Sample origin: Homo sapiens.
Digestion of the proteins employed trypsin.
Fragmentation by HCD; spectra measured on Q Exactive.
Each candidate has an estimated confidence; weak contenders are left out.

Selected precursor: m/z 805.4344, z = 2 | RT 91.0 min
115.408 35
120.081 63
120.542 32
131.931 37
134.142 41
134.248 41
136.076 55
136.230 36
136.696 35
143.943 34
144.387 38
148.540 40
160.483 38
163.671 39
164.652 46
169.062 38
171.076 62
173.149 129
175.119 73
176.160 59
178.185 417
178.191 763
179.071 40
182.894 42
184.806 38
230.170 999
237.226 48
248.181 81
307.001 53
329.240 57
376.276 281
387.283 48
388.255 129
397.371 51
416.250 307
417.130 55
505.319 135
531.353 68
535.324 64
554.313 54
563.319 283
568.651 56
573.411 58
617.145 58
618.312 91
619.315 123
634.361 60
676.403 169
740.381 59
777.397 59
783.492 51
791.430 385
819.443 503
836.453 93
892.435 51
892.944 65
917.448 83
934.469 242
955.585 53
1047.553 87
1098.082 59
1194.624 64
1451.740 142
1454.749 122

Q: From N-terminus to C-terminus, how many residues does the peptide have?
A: Residue count: 9.

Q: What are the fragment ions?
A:
- F immonium, 120.081
- whole tag, 230.170
- y1, 376.276
- a1, 388.255
- b1, 416.250
- y2, 505.319
- a2, 535.324
- b2, 563.319
- y3, 634.361
- b3, 676.403
- b4, 791.430
- y5, 819.443
- y6-NH3, 917.448
- y6, 934.469
- y7, 1047.553
- y8, 1194.624

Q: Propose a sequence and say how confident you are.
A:
1) [TMT6plex]-WFLN[Deamidated]GQEEK[TMT6plex] (firm, 99%)

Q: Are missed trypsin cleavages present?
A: None.

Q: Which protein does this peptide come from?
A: HLA class II histocompatibility antigen, DRB1 beta chain (HLA-DRB1, P01911), residues 160 to 168.